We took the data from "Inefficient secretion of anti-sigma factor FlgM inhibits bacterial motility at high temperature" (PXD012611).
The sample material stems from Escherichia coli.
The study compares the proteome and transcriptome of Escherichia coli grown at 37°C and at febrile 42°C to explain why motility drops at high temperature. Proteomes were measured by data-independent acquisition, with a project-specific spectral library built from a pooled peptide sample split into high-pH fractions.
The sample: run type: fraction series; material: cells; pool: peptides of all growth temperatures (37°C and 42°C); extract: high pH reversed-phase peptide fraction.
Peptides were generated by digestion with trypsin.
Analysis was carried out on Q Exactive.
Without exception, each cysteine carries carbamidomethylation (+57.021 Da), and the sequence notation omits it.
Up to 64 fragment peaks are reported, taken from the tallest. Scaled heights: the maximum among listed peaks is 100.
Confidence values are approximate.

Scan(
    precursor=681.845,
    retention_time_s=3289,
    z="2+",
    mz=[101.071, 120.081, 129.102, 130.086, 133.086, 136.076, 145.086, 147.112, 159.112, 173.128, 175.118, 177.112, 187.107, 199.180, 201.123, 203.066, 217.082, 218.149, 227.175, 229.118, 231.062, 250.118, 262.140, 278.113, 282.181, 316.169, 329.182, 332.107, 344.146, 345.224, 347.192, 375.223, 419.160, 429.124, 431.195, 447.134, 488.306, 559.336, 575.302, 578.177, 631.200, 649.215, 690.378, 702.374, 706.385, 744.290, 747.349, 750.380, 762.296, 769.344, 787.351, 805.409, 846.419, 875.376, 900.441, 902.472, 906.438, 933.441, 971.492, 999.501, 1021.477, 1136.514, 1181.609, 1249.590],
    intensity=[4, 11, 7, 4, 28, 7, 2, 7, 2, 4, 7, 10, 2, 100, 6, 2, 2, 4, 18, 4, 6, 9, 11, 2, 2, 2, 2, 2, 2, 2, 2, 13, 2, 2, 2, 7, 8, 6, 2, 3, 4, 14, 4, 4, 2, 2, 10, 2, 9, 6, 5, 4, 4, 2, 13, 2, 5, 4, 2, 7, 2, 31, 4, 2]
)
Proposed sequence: LLN(+0.98)DTDMAIIDK, confident, 99%
Formula: C58H99N13O22S; Monoisotopic mass: 1361.6748 Da; Protein match: Ribose-phosphate pyrophosphokinase (prs, P0A719); Protein positions: 183-194
Peak labels:
* 147.112 = y1
* 262.140 = y2
* 375.223 = y3
* 488.306 = y4
* 559.336 = y5
* 690.378 = y6
* 805.409 = y7
* 1021.477 = y9
* 1136.514 = y10
* 1249.590 = y11
* 227.175 = b2
* 875.376 = b8
* 129.102 = y1-H2O
* 130.086 = y1-NH3
* 199.180 = a2
* 201.123 = internal LN(+0.98)-CO
* 203.066 = internal N(+0.98)D-CO
* 217.082 = internal DT
* 229.118 = internal LN(+0.98)
* 231.062 = internal N(+0.98)D
* 316.169 = internal MAI
* 332.107 = internal N(+0.98)DT
* 344.146 = internal LN(+0.98)D
* 419.160 = internal TDMA
* 431.195 = internal DMAI
* 447.134 = internal N(+0.98)DTD